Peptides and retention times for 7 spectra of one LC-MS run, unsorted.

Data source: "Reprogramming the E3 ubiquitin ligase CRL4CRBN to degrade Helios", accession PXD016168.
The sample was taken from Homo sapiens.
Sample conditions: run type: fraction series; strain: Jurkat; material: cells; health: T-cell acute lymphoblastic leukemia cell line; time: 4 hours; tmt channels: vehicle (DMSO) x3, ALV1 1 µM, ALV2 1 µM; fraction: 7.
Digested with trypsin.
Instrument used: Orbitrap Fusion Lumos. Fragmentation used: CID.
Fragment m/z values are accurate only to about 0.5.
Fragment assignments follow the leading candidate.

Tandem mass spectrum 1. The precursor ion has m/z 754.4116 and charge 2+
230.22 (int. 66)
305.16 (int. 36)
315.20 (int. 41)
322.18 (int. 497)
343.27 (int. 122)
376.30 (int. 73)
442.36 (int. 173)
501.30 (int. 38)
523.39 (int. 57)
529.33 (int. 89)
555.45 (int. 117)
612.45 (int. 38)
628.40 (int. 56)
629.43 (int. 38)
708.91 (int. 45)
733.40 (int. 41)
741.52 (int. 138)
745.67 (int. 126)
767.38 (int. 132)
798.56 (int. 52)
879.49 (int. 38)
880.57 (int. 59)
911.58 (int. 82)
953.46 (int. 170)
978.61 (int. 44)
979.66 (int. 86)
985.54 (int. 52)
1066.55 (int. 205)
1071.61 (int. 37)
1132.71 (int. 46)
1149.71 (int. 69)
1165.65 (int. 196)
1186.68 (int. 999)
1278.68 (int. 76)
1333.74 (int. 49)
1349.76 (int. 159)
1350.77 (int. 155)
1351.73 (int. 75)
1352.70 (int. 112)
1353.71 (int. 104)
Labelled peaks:
y2-NH3 305.16
a1 315.20
y2 322.18
b1 343.27
b2 442.36
b3 555.45
b4 612.45
b5 741.52
prec-H2O 2+ 745.67
y6 767.38
b6 798.56
y7-NH3 879.49
b7 911.58
y8 953.46
y9 1066.55
b8 1071.61
y10 1165.65
b9 1186.68
b10 1333.74
Leading candidate: (tmt)-LVLGEGLC(cam)DFR
Est. probability: 0.99
RT (min): 159.9

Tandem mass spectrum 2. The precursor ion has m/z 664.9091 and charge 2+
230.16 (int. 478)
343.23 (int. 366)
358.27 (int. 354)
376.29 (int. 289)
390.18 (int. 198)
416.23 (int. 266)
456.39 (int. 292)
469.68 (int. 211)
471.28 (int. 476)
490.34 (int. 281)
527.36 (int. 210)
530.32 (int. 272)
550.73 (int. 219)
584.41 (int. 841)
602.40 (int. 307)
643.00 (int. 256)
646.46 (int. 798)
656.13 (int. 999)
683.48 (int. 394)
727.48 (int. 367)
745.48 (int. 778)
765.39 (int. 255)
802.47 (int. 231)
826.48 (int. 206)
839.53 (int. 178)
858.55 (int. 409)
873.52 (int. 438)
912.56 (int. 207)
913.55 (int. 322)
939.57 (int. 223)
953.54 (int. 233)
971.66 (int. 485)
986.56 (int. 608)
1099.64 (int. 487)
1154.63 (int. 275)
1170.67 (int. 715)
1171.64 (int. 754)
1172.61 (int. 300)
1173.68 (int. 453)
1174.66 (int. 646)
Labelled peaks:
b1 343.23
b2 456.39
b3 527.36
y5 602.40
prec-H2O 2+ 656.13
b5 727.48
y7 802.47
y8 873.52
b7-NH3 939.57
y9 986.56
b9 1154.63
Leading candidate: (tmt)-LLAAEQTVVR
Est. probability: 0.99
RT (min): 91.4

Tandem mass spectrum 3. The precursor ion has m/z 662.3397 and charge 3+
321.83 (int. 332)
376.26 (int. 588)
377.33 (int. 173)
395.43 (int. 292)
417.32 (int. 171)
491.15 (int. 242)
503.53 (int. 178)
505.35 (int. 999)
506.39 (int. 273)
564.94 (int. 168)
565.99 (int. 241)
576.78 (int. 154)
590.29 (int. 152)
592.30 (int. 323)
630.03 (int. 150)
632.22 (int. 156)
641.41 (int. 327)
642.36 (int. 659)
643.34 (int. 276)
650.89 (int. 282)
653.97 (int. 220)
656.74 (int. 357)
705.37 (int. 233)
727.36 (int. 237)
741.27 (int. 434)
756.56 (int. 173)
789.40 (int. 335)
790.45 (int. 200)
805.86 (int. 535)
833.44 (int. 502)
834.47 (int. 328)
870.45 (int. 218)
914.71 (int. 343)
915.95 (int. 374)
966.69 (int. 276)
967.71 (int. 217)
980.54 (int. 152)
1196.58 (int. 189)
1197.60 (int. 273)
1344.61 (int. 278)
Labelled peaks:
y3 2+ 321.83
y1 376.26
y1 iso1 377.33
y4 2+ 395.43
b5 2+ 417.32
b6 2+ 491.15
y6 2+ 503.53
y2 505.35
y2 iso1 506.39
y7 2+ 576.78
b3 592.30
y3 642.36
y3 iso1 643.34
prec-H2O 3+ 656.74
b4 705.37
b10 2+ 741.27
y4 789.40
y4 iso1 790.45
b11 2+ 805.86
b5 833.44
b5 iso1 834.47
b6 980.54
b8 1196.58
Leading candidate: (tmt)-C(cam)AMLQFSEFHEK(tmt)
Est. probability: 0.99
RT (min): 120.1

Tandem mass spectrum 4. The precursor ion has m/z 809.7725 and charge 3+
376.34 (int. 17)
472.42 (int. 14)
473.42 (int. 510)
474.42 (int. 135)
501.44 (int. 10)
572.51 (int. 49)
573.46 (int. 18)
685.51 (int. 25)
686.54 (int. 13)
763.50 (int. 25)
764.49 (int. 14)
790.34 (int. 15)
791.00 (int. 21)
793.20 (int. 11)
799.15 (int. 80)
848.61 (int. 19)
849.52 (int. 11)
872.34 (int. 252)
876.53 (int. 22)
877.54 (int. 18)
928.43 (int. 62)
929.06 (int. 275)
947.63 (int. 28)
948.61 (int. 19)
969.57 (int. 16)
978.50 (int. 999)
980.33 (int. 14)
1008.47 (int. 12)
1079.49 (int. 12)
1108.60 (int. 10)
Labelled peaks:
y2 473.42
y2 iso1 474.42
y3 572.51
y3 iso1 573.46
y4 685.51
y4 iso1 686.54
b5 763.50
b5 iso1 764.49
b13 2+ 872.34
b6 876.53
b14 2+ 928.43
b7 947.63
b7 iso1 948.61
Leading candidate: (tmt)-AEAYVLAC(cam)TDQQYLVPK(tmt)
Est. probability: 0.99
RT (min): 163.3

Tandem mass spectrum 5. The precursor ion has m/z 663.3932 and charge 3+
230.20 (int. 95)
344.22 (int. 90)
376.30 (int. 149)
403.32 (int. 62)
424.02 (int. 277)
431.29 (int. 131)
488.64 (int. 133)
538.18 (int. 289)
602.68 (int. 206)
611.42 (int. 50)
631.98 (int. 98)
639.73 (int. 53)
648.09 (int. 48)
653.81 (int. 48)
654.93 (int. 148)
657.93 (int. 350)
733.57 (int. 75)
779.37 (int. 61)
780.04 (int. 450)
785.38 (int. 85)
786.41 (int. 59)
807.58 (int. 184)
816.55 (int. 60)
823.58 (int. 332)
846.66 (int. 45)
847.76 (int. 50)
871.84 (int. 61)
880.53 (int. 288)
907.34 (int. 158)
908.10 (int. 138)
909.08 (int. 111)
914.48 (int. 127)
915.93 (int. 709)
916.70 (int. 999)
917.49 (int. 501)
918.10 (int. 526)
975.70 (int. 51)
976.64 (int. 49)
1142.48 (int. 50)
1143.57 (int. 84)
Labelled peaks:
b1 344.22
y1 376.30
a2 403.32
y3 2+ 424.02
b2 431.29
y4 2+ 488.64
y5 2+ 538.18
y6 2+ 602.68
y2 733.57
y9 2+ 779.37
b5 785.38
y3 846.66
b6 914.48
y4 975.70
b8 1142.48
Leading candidate: (tmt)-NSPQEEVELK(tmt)K(tmt)
Est. probability: 0.99
RT (min): 52.9

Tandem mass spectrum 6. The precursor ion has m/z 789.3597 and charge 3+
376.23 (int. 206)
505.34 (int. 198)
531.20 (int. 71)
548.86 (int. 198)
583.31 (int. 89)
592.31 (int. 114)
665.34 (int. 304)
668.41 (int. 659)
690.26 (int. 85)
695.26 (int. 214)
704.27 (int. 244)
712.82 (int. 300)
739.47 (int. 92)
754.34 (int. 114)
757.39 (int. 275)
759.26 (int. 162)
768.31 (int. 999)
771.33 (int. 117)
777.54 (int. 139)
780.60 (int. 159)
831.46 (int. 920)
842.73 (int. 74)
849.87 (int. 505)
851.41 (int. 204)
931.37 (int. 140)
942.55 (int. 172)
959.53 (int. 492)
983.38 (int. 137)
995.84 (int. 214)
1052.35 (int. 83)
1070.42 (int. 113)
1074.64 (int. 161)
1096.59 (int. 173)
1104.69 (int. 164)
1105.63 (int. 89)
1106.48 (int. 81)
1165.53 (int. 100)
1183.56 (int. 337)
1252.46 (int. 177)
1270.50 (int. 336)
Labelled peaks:
y1 376.23
y2 505.34
y6 2+ 548.86
b8-H2O 2+ or y7-H2O 2+ 583.31
y7 2+ or b8 2+ 592.31
b3 665.34
y3 668.41
b10-H2O 2+ 695.26
b10 2+ 704.27
b11 2+ 768.31
y11 2+ 771.33
y4 831.46
b12 2+ 849.87
y12 2+ 851.41
b13 2+ 931.37
y5-NH3 942.55
y5 959.53
b6 983.38
b14 2+ 995.84
b7 1070.42
y6 1096.59
y7 or b8 1183.56
b9 1270.50
Leading candidate: (tmt)-C(cam)C(cam)DC(cam)SASLSHQYYEK(tmt)
Est. probability: 0.99
RT (min): 39.3

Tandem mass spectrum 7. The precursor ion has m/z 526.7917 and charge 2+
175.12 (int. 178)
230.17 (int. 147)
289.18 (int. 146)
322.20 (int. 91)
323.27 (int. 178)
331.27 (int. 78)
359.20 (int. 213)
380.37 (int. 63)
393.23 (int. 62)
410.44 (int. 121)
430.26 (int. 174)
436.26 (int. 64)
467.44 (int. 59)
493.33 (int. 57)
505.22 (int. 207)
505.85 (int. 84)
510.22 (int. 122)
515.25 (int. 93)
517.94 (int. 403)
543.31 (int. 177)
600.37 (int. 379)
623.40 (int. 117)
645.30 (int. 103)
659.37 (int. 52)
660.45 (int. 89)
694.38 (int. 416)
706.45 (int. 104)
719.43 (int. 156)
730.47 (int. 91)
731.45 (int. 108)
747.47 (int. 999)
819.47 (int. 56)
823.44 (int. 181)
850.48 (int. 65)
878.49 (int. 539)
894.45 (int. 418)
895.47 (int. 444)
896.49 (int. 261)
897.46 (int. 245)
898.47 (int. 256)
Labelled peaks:
y1 175.12
y2-NH3 289.18
a1 331.27
b1 359.20
b2 430.26
y3-NH3 436.26
y4-NH3 493.33
y4 510.22
a3 515.25
prec-H2O 2+ 517.94
b3 543.31
b4 600.37
y5 623.40
y6 694.38
a5 719.43
b5 747.47
a6 850.48
b6 878.49
Leading candidate: (tmt)-EALGFMR
Est. probability: 0.99
RT (min): 75.9